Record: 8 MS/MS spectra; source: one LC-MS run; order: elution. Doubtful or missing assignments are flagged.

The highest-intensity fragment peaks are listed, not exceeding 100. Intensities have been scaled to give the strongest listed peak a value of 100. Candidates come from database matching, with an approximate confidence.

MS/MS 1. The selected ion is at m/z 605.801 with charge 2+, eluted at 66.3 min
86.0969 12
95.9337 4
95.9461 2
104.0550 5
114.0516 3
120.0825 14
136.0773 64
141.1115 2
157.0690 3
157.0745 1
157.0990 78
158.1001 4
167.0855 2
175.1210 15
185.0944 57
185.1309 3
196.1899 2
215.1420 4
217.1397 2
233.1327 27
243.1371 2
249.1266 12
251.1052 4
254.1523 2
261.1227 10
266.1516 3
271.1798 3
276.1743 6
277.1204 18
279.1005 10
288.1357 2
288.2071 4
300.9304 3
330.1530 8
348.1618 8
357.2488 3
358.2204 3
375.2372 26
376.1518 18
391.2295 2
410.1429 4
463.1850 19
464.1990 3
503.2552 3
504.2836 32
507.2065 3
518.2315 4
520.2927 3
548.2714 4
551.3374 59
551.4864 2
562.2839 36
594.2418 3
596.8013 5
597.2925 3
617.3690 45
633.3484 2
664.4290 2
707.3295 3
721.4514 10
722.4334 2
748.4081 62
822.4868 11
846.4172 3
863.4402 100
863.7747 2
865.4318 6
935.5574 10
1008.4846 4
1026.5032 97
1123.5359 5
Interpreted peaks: {"y1 +R": 175.1210, "y2 +I": 288.2071, "y3 +S": 375.2372, "y4 +E": 504.2836, "y5 +L": 617.3690, "y6 +M": 748.4081, "y7 +D": 863.4402, "y8 +Y": 1026.5032, "y9^2 +P": 562.2839, "b2 +SP": 185.0944, "b3 +Y": 348.1618, "b4 +D": 463.1850, "y2-NH3": 271.1798, "y7-NH3": 846.4172, "y8-H2O": 1008.4846, "b2-H2O": 167.0855, "b3-H2O": 330.1530, "a2": 157.0990, "parent-H2O^2": 596.8013, "parent-NH3^2": 597.2925, "internal-LE-CO": 215.1420, "internal-LE": 243.1371, "internal-YD-CO": 251.1052, "internal-YD": 279.1005, "internal-PYD": 376.1518, "internal-YDM": 410.1429, "imm. L/I": 86.0969, "imm. M": 104.0550, "imm. Y": 136.0773}
Best match: SPYDMLESIR - confident, 99%
PTMs: none
Elemental formula: C52H83N13O18S
Calculated mass: 1209.5700 Da
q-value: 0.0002
Neutral mass: 1209.587 Da

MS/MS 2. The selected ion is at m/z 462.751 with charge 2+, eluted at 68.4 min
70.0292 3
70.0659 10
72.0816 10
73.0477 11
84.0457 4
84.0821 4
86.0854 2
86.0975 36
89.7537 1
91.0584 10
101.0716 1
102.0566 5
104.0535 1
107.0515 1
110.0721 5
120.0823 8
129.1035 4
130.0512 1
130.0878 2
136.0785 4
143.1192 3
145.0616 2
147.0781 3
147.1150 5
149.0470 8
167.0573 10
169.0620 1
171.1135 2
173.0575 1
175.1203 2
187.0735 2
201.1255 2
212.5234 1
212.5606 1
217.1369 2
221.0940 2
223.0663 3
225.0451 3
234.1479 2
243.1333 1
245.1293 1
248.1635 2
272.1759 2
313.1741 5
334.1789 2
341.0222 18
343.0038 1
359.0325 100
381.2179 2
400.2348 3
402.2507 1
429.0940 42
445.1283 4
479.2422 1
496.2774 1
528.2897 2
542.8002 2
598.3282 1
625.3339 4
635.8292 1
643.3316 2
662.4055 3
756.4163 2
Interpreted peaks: {"y1 +K": 147.1150, "y2 +S": 234.1479, "y3 +F": 381.2179, "y4 +F": 528.2897, "y5^2 +P": 313.1741, "b2 +EG": 187.0735, "y1-H2O": 129.1035, "y1-NH3": 130.0878, "b2-H2O": 169.0620, "a1": 102.0566, "imm. P": 70.0659, "imm. E-H2O": 84.0457, "imm. K-NH3": 84.0821, "imm. L/I": 86.0975, "imm. F": 120.0823}
Best match: EGLPFFSK - fairly confident, 90%
PTMs: none
Elemental formula: C45H65N9O12
Calculated mass: 923.4753 Da
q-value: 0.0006
Organism: Homo sapiens
Neutral mass: 923.487 Da

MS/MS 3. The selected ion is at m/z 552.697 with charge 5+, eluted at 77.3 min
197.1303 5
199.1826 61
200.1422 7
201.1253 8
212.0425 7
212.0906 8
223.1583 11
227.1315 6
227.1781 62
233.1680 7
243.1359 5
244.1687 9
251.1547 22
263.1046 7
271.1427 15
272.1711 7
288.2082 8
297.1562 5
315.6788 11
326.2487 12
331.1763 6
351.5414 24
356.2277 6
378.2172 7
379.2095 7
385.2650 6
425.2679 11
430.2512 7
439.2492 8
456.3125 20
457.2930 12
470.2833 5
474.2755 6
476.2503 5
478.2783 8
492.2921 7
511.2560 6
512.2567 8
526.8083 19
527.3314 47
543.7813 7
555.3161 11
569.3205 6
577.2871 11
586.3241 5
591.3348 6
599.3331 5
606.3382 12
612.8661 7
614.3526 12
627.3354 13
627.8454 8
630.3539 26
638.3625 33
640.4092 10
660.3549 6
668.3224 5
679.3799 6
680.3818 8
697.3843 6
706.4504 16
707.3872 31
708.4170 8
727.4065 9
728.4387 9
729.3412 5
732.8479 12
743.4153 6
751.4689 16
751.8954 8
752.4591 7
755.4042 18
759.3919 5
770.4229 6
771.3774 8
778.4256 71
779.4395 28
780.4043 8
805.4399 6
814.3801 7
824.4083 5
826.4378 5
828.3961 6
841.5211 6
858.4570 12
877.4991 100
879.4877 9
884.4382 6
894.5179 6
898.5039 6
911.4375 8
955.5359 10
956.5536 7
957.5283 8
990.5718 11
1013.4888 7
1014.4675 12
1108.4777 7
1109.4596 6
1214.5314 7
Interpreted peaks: {"y2 +LR": 288.2082, "y3 +H": 425.2679, "y5 +NV": 638.3625, "y6 +I": 751.4689, "y8 +GF": 955.5359, "y8^2": 478.2783, "y9^2 +P": 526.8083, "y9^3": 351.5414, "y10^2 +G": 555.3161, "b2 +HL": 251.1547, "b5 +PDN": 577.2871, "b9": 1108.4777, "b11^2 +KV": 668.3224, "b12^2 +E": 732.8479, "a2": 223.1583}
Best match: HLPDNEC[Carbamidomethyl]IEKVEIAGPGFINVHLR selected as M+2 - leaning, 80% / another sequence or form - doubtful, 20%
Neutral mass: 2758.449 Da (M+2 peak)

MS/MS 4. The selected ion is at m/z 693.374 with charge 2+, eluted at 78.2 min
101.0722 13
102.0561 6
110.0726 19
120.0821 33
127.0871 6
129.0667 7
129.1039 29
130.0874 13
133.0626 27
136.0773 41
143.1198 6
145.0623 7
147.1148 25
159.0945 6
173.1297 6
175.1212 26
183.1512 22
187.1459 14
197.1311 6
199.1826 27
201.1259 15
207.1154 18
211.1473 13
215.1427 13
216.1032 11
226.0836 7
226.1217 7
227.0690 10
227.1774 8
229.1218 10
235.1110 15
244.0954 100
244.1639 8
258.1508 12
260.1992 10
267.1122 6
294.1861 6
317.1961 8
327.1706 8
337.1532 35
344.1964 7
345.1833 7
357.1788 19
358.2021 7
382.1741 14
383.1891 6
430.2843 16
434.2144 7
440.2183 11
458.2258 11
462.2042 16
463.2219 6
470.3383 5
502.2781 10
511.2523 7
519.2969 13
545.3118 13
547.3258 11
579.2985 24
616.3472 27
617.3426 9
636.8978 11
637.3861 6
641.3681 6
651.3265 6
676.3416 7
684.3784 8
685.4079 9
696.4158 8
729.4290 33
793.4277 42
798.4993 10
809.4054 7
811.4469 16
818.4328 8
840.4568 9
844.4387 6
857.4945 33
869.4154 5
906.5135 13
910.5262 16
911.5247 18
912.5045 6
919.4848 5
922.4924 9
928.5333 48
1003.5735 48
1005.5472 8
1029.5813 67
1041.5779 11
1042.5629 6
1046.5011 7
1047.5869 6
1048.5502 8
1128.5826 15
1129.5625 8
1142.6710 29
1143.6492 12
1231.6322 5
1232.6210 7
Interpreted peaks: {"y1 +K": 147.1148, "y2 +I": 260.1992, "y5 +WHL": 696.4158, "y6 +D": 811.4469, "y7 +V": 910.5262, "y8 +M": 1041.5779, "y9 +S": 1128.5826, "b2 +SG": 145.0623, "b3 +L": 258.1508, "b4 +S": 345.1833, "y1-H2O": 129.1039, "y1-NH3": 130.0874, "y6-H2O": 793.4277, "b4-H2O": 327.1706, "parent-H2O^2": 684.3784, "imm. H": 110.0726, "imm. W": 159.0945, "y7 iso1": 911.5247}
Best match: SGLSMVDWHLIK - fairly confident, 90%
PTMs: none
Elemental formula: C63H100N16O17S
Calculated mass: 1384.7173 Da
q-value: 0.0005
Organism: Homo sapiens
Neutral mass: 1384.733 Da

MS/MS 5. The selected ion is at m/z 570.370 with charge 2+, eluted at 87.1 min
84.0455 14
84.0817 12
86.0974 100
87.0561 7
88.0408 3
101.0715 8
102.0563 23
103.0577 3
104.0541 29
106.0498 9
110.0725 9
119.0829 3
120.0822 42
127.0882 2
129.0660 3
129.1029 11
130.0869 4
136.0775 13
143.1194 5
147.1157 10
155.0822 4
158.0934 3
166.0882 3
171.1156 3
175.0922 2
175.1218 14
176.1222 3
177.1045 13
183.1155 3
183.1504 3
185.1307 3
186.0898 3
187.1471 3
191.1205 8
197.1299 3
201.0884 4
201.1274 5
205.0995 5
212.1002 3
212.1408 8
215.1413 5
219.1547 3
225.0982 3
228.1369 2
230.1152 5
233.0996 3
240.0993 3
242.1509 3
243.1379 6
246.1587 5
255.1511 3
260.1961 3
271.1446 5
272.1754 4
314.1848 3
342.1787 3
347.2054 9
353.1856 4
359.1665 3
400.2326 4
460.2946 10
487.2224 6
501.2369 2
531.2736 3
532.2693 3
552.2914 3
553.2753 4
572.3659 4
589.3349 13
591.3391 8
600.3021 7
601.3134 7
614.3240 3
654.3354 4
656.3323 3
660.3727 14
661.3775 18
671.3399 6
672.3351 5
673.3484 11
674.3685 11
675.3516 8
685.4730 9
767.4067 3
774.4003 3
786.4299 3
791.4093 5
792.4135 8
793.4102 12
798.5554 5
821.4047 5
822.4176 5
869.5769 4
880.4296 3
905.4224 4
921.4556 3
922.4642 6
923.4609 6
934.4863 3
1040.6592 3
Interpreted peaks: {"y1 +K": 147.1157, "y2 +L": 260.1961, "y5 +NVV": 572.3659, "y6 +L": 685.4730, "y7 +L": 798.5554, "y8 +A": 869.5769, "y10 +GN": 1040.6592, "b3 +VGN": 271.1446, "b4 +A": 342.1787, "y1-NH3": 130.0869, "a2": 129.1029, "a4": 314.1848, "imm. K-NH3": 84.0817, "imm. L/I": 86.0974, "imm. N": 87.0561}
Best match: VGNALLNVVLK - leaning, 65% / another sequence or form - doubtful, 35%
Neutral mass: 1138.725 Da

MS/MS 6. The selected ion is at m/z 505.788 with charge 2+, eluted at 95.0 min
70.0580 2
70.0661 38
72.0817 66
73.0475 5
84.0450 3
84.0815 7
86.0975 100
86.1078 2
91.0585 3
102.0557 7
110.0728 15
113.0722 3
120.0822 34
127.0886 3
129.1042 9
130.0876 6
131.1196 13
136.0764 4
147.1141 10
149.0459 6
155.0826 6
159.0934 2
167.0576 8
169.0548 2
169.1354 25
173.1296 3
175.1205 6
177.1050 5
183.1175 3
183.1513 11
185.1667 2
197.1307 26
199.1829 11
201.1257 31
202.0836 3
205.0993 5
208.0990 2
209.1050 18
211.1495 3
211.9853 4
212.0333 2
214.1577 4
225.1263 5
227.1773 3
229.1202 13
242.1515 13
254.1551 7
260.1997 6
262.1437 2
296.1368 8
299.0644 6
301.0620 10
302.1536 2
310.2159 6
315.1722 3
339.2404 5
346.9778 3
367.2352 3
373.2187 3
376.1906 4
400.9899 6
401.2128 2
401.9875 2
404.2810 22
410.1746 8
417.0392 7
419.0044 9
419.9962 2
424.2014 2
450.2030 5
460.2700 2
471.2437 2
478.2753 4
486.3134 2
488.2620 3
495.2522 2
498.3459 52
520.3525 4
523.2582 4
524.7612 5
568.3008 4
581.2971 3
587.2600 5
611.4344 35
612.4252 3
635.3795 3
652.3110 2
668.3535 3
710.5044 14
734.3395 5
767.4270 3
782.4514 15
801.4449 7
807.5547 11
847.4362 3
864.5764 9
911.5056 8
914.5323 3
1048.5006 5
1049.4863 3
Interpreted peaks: {"y1 +K": 147.1141, "y2 +I": 260.1997, "y4 +FL": 520.3525, "y5 +D": 635.3795, "y6 +F": 782.4514, "y7 +E": 911.5056, "b2 +VE": 229.1202, "b3 +F": 376.1906, "y1-H2O": 129.1042, "y1-NH3": 130.0876, "a2": 201.1257, "internal-FDF": 410.1746, "internal-FDFL": 523.2582, "imm. V": 72.0817, "imm. E-H2O": 84.0450, "imm. K-NH3": 84.0815, "imm. L/I": 86.0975, "imm. E": 102.0557, "imm. F": 120.0822}
Best match: VEFDFLIK - leaning, 65% / another sequence or form - doubtful, 35%
Neutral mass: 1009.561 Da

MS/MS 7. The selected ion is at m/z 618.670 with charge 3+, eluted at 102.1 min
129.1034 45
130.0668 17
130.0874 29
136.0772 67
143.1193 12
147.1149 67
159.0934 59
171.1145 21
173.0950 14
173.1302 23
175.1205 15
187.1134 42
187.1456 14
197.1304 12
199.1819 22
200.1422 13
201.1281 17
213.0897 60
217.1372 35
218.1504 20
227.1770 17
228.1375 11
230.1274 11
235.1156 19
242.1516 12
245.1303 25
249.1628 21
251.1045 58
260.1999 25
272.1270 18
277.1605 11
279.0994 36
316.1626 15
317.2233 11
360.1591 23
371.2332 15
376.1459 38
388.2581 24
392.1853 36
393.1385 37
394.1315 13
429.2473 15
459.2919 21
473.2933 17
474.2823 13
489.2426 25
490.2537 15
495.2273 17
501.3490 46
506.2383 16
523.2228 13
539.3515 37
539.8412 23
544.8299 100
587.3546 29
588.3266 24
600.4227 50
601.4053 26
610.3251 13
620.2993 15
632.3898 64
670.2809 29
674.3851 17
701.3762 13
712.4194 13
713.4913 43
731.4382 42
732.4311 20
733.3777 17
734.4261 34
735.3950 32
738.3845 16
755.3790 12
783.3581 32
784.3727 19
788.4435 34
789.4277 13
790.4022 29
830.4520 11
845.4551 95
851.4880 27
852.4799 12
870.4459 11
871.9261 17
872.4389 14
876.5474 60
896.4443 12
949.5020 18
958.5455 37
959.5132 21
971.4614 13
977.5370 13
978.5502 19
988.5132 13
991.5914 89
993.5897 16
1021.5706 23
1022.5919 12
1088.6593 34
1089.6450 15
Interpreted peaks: {"y1 +K": 147.1149, "y2 +A": 218.1504, "y7": 587.3546, "y8 +S": 674.3851, "y11 +GGG": 845.4551, "y12 +I": 958.5455, "y17^2": 788.4435, "b2 +YD": 279.0994, "b5 +YDL": 670.2809, "b6 +I": 783.3581, "b7 +I": 896.4443, "y1-H2O": 129.1034, "y1-NH3": 130.0874, "y2-H2O": 200.1422, "y2-NH3": 201.1281, "a2": 251.1045, "internal-IGG": 228.1375, "internal-GLA": 242.1516, "internal-YDL": 392.1853, "imm. Y": 136.0772}
Best match: YDYDLIIIGGGSGGLAAAK - confident, 99%
PTMs: none
Elemental formula: C84H132N20O27
Calculated mass: 1852.9571 Da
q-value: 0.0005
Organism: Homo sapiens
Neutral mass: 1852.988 Da

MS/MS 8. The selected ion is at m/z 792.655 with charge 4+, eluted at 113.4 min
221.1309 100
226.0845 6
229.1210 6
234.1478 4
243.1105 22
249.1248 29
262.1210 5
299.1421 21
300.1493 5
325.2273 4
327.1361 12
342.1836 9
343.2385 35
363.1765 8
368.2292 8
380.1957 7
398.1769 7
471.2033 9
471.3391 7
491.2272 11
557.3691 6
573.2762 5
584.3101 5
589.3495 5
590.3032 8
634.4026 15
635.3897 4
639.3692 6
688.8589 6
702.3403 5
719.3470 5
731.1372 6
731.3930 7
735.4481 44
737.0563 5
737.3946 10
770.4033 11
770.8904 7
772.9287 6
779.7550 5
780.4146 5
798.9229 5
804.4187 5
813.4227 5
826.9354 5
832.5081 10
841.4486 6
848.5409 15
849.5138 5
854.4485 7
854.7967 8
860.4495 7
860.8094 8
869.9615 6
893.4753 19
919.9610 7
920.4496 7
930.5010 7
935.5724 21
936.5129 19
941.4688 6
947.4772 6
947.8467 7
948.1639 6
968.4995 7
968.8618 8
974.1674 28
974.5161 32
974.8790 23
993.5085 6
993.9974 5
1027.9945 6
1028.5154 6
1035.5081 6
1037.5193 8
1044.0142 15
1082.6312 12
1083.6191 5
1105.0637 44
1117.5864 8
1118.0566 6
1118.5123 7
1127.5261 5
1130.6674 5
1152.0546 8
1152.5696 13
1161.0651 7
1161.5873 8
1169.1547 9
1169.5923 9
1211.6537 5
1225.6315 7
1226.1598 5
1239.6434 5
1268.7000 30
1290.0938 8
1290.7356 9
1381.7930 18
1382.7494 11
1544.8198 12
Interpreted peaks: {"y2 +SK": 234.1478, "y5 +PII": 557.3691, "y6^2 +K": 343.2385, "y25^3": 947.4772, "b2 +YY": 327.1361, "b3 +A": 398.1769, "y14-NH3^2": 804.4187, "a2": 299.1421}
Best match: YYAVNFPMRDGIDDESYGQIFKPIISK selected as M+1 - tentative, 40% / YYAVNFPMRDGIDDESYGQ[Deamidated]IFKPIISK - doubtful, 10% / another sequence or form - tentative, 50%
A deamidated peptide is hard to tell from a heavier isotope of the unmodified one.
Neutral mass: 3166.591 Da (M+1 peak)

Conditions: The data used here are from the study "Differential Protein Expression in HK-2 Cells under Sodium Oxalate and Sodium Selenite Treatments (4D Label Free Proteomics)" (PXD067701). Species sampled: Homo sapiens. Recorded for this sample: strain: HK-2; material: cells. Enzymatic digestion was performed using trypsin. MS instrument: Q Exactive | fragmentation: HCD.